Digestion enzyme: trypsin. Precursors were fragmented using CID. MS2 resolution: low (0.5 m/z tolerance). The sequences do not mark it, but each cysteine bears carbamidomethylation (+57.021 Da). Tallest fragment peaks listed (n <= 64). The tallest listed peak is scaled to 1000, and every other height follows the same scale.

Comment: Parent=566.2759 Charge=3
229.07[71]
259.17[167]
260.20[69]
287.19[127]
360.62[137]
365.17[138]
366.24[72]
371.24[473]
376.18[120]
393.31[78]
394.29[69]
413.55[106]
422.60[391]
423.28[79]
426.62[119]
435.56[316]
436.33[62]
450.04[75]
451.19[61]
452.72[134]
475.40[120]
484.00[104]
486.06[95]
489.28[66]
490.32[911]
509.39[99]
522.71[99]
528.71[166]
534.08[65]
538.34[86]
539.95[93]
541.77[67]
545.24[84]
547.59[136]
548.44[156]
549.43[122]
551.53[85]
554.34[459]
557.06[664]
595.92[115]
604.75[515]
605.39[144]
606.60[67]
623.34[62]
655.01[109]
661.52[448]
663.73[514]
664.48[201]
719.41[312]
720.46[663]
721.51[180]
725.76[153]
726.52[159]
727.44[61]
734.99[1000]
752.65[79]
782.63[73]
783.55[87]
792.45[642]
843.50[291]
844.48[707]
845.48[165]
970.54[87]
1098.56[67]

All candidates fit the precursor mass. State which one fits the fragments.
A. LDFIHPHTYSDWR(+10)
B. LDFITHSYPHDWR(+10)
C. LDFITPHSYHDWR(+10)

B; LDFITHSYPHDWR(+10). How many b and y ions match? 12 for A, 17 for B and 14 for C.

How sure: 99%
Fragment assignments:
m/z 229.07: b2
m/z 360.62: y5²⁺
m/z 371.24: y2
m/z 376.18: b3
m/z 486.06: y7²⁺ or y3
m/z 490.32: y11³⁺
m/z 528.71: b9-H2O²⁺ or y12³⁺
m/z 554.34: y8²⁺
m/z 595.92: y9-H2O²⁺
m/z 604.75: y9²⁺
m/z 623.34: y4
m/z 655.01: b11-H2O²⁺
m/z 661.52: y10²⁺
m/z 663.73: b11²⁺
m/z 720.46: y5
m/z 721.51: y5 13C
m/z 734.99: y11²⁺
m/z 783.55: y12-H2O²⁺
m/z 792.45: y12²⁺
m/z 970.54: y7